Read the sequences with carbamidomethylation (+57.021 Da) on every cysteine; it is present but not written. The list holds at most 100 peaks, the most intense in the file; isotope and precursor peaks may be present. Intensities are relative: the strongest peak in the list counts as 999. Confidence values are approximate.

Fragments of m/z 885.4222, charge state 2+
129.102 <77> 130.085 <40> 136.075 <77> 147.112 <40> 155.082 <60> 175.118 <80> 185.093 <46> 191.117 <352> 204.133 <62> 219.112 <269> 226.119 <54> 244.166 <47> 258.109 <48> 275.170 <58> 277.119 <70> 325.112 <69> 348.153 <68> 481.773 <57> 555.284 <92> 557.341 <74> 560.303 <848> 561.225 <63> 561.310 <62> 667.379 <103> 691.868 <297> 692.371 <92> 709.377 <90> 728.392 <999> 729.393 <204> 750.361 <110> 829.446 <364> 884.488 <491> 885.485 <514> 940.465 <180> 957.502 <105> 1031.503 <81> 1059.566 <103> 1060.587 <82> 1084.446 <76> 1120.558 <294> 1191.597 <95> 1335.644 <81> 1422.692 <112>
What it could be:
1. AFESGSAYQTPAPSTGAK | 99%
Formula: C77H116N20O28
Theoretical neutral mass: 1768.8268 Da
Mass error: +1.7 ppm
Share of listed intensity explained: 63%
Cleavages seen: 11 of 17
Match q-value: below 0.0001
Source protein: WW domain-containing protein (PANT1444_LOCUS14032, A0A7S0EWC1)
Location: 247-264
Assigned peaks:
728.392  y8
560.303  y6
829.446  y9
191.117  a2
1120.558  y11
219.112  b2
729.393  y8 isotope
940.465  y10-NH3
1422.692  y15
957.502  y10
1191.597  y12
1335.644  y14
136.075  imm(Y)
129.102  y1-H2O
277.119  int(FE)
348.153  b3
561.225  b6-H2O
561.310  y6 isotope
275.170  y3
185.093  int(PS)
147.112  y1
130.085  y1-NH3

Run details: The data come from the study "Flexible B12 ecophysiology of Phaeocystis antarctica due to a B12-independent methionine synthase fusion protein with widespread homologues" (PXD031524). The sample analysed here came from Phaeocystis antarctica. Proteolytic enzyme: trypsin. Instrument = Q Exactive.